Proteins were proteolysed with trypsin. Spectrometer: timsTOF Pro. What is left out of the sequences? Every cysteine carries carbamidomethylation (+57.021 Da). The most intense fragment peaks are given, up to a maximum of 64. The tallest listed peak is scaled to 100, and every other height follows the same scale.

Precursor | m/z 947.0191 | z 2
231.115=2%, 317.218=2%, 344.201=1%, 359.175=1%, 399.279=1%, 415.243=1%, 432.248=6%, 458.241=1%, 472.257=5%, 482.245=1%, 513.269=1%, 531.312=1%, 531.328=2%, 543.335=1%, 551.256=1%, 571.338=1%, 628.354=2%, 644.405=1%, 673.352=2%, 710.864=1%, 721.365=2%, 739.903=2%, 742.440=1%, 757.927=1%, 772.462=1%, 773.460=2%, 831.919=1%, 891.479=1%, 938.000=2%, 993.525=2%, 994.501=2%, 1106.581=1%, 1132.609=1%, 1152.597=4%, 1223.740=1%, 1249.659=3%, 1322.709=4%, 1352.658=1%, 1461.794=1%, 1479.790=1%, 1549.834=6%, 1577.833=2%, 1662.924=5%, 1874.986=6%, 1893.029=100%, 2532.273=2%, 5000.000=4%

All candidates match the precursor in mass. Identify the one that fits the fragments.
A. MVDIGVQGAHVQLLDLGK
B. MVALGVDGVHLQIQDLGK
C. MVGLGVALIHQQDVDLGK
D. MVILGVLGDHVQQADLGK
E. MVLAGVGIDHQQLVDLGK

It's E: MVLAGVGIDHQQLVDLGK. b and y ions matched to peaks: 5 for A, 10 for B, 9 for C, 7 for D and 19 for E.

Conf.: high
Labelled peaks:
b2	231.12
y3	317.22
b3	344.20
b4	415.24
y4	432.25
b5	472.26
y5	531.31
a6	543.34
b6	571.34
b7	628.35
y6	644.41
b13-NH3++	673.35
y14++	739.90
y7	772.46
p-H2O++	938.00
b10	993.53
y10	1152.60
b12	1249.66
y12	1322.71
b14	1461.79
y15	1549.83
y16	1662.92
p	1893.03